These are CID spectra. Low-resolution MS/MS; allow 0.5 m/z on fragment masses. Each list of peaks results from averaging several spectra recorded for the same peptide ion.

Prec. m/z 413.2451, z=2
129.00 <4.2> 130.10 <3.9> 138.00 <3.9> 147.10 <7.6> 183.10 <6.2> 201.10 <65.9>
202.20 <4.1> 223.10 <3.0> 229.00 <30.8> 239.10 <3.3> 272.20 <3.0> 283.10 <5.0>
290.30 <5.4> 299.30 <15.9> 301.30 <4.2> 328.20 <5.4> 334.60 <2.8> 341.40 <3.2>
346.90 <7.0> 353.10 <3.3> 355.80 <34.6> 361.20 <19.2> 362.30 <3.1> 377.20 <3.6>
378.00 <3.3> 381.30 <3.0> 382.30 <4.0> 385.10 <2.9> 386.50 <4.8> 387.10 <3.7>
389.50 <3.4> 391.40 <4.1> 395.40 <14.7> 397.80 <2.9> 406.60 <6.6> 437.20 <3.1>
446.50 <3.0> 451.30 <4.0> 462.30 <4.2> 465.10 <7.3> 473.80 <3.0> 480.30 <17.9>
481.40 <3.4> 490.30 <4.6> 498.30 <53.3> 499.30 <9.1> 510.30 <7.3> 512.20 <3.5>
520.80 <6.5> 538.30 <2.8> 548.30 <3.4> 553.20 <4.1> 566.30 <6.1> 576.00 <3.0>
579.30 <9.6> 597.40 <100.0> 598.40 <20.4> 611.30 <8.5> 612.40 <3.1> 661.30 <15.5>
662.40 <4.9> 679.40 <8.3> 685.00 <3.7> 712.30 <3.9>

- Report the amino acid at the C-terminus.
  The residue is lysine (K).

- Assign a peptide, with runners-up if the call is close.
  DLVHTIK
Assignment confidence: confident
Runners-up: none

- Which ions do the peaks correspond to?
  m/z 597.40: y5
m/z 201.10: a2
m/z 498.30: y4
m/z 355.80: y6(2+)
m/z 229.00: b2
m/z 598.40: y5 13C
m/z 361.20: y3
m/z 480.30: y4-H2O
m/z 299.30: y5(2+)
m/z 661.30: b6-H2O
m/z 579.30: y5-H2O
m/z 499.30: y4 13C
m/z 679.40: b6
m/z 147.10: y1
m/z 566.30: b5
m/z 328.20: b3
m/z 662.40: b6-H2O 13C
m/z 481.40: y4-H2O 13C
m/z 548.30: b5-H2O
m/z 362.30: y3 13C

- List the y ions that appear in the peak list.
  y1, y3, y4, y5 and y6.

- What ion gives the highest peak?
  Ion: y5. m/z: 597.40. Corresponds to the last 5 residues (VHTIK), charge 1+.

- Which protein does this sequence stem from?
  Mitochondrial protein import protein mas5 (mas5, O74752), residues 109 to 115.

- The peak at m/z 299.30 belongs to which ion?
  The ion y5(2+) gives the peak at m/z 299.30; it corresponds to the last 5 residues (VHTIK), charge 2+.